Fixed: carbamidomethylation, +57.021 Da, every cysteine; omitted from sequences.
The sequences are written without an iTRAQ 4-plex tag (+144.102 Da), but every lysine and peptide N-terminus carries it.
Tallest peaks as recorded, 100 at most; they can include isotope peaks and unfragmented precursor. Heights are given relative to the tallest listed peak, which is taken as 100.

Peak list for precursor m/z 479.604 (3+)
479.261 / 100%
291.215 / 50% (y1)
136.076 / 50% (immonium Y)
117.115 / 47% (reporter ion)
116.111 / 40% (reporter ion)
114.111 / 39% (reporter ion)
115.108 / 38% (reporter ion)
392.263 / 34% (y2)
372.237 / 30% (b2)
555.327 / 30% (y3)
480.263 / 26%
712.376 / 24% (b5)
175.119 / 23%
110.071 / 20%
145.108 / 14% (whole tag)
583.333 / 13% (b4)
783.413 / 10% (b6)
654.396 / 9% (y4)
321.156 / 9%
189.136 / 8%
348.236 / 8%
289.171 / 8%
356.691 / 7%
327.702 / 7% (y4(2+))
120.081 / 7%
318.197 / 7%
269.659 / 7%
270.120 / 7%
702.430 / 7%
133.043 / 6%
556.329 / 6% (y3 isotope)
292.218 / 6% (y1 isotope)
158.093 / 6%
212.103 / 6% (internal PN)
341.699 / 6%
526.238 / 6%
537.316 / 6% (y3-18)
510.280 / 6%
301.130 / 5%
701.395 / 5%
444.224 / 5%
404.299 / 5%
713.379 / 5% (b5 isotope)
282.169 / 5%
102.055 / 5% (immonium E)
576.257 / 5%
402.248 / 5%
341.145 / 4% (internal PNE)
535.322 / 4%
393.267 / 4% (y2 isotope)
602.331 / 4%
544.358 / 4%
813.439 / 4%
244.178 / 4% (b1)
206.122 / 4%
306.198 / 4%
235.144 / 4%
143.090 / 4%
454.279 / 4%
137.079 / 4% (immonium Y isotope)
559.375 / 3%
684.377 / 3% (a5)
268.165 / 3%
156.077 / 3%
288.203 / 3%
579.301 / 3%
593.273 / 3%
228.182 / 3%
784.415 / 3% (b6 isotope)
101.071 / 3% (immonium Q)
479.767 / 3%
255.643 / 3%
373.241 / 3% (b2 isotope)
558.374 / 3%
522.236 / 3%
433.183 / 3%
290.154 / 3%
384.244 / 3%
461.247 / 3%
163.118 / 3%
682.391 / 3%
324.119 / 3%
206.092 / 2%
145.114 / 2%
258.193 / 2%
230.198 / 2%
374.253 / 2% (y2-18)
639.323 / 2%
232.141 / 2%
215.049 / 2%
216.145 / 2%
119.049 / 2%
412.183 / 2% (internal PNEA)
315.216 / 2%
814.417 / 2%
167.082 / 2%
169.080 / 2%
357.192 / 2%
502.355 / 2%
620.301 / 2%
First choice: VQPNEAVYTK
How sure: secure, 99%
Mods: only the fixed ones
Formula: C59[13C]6H105N15[15N]2O19
Theoretical neutral mass: 1435.7915 Da
Share of listed intensity explained: 54%
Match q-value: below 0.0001
Protein match: Glucose-6-phosphate 1-dehydrogenase X (G6pdx, Q00612)
Taxon: Mus musculus
Observed mass: 1435.790 Da
Order not fixed by the main ion series: P3-N4

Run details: Species of origin: Mus musculus. Conditions of this sample: material: sperm; itraq mix: Cmtm4 knockout and wild type. The proteins had been digested by trypsin. Spectra from Q Exactive.